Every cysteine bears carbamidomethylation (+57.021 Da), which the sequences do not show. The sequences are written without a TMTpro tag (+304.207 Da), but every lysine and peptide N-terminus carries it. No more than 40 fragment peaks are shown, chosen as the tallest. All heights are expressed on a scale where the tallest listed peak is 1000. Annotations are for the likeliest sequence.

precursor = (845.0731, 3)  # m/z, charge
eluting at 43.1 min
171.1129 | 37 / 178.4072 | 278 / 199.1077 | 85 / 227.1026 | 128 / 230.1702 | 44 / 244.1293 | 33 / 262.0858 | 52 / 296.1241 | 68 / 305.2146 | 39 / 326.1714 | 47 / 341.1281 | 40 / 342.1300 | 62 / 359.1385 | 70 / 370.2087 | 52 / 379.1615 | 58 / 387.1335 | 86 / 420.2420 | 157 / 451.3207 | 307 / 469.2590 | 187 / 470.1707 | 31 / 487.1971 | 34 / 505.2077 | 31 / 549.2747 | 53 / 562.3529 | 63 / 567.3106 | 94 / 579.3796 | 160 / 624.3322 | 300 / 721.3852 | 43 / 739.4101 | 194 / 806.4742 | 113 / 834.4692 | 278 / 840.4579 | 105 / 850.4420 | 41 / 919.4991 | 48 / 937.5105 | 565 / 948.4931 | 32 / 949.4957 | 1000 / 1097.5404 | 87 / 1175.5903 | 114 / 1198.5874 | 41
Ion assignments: 451.3207 y1 +K; 579.3796 y2 +Q; 739.4101 y3 +C; 370.2087 y3(2+); 840.4579 y4 +T; 937.5105 y5 +P; 469.2590 y5(2+); 1097.5404 y6 +C; 549.2747 y6(2+); 1198.5874 y7 +T; 420.2420 b1 +D; 567.3106 b2 +F; 624.3322 b3 +G; 721.3852 b4 +P; 834.4692 b5 +I; 949.4957 b6 +D; 1175.5903 b8 +PE; 562.3529 y2-NH3; 919.4991 y5-H2O; 806.4742 a5; 171.1129 int. PT-CO; 199.1077 int. PT; 227.1026 int. PE; 262.0858 int. CT; 326.1714 int. PID; 341.1281 int. TCP-H2O; 342.1300 int. DPE; 359.1385 int. TCP; 387.1335 int. PEC; 487.1971 int. PTCQ; 305.2146 intact tag
Matches:
1) DFGPIDPECTCPTCQK (confident, 99%)
Share of listed intensity explained: 88%
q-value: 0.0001
From protein: Queuine tRNA-ribosyltransferase catalytic subunit 1 (QTRT1, Q9BXR0)
Species: Homo sapiens
Neutral mass: 2532.197 Da
Residues whose order the peaks leave open: P7-E8

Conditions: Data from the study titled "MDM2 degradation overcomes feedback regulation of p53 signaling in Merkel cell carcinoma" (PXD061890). Derived from Homo sapiens. The protease here was trypsin. Mass spectrometer Orbitrap Fusion Lumos, fragmentation HCD.